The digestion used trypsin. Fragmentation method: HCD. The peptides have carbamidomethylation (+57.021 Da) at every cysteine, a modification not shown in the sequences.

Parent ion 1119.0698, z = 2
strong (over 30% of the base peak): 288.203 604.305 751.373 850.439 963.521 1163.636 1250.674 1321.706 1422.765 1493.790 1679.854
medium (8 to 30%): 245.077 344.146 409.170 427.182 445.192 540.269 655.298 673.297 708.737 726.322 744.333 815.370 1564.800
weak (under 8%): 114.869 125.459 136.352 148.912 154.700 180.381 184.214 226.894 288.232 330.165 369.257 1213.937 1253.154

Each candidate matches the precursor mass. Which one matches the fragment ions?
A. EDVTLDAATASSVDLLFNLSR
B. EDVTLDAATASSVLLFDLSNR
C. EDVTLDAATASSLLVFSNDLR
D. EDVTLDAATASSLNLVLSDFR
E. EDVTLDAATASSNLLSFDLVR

Candidate C: EDVTLDAATASSLLVFSNDLR.

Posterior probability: 0.99
Fragment ions: 245.077 [b(2)] | 288.203 [y(2)] | 330.165 [TLD internal] | 344.146 [b(3)] | 427.182 [b(4)-H2O] | 445.192 [b(4)] | 540.269 [b(5)-H2O] | 604.305 [y(5)] | 655.298 [b(6)-H2O] | 673.297 [b(6)] | 726.322 [b(7)-H2O] | 744.333 [b(7)] | 751.373 [y(6)] | 815.370 [b(8)] | 850.439 [y(7)] | 963.521 [y(8)] | 1163.636 [y(10)] | 1250.674 [y(11)] | 1321.706 [y(12)] | 1422.765 [y(13)] | 1493.790 [y(14)] | 1679.854 [y(16)]